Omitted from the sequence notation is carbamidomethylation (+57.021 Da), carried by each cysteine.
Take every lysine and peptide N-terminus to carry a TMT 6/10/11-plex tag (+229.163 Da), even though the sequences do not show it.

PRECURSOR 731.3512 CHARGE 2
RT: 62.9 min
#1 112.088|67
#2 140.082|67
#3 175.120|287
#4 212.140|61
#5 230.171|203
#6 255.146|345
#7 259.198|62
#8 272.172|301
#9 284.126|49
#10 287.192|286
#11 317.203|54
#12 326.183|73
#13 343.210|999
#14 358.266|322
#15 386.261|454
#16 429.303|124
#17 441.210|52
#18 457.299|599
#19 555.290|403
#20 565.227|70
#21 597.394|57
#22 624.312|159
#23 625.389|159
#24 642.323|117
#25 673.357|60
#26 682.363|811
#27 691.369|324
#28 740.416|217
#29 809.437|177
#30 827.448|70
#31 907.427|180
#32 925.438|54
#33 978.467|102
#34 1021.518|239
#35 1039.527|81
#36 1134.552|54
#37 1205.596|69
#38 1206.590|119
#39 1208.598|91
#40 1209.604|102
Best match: GVAPADS[Phospho]PDAPR, probability 99%
Formula: C56[13C]4H98N16[15N]O23P; Calculated monoisotopic mass: 1460.6864 Da; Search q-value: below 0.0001; From protein: Ankyrin repeat and IBR domain-containing protein 1 (Ankib1, Q6ZPS6); Protein's organism: Mus musculus; Observed mass: 1460.688 Da
Fragment matches:
- immonium R-NH3, 112.088
- y1, 175.120
- whole tag, 230.171
- y2-NH3, 255.146
- a1, 259.198
- y2, 272.172
- internal PAD, 284.126
- b1, 287.192
- y3-NH3, 326.183
- y3, 343.210
- a2, 358.266
- b2, 386.261
- a3, 429.303
- y4-NH3, 441.210
- b3, 457.299
- y5, 555.290
- a5, 597.394
- y6-H3PO4, 624.312
- b5, 625.389
- parent-H3PO4^2, 682.363
- b6, 740.416
- b7-H3PO4, 809.437
- y10-H3PO4, 978.467
- b9-H3PO4, 1021.518

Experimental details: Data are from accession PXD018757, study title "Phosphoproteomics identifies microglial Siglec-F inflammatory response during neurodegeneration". Material from Mus musculus was analysed. Sample details: method: TMT labelled, phosphopeptide enrichment, LC-MS/MS. The enzyme used for digestion was trypsin. The method of fragmentation was HCD.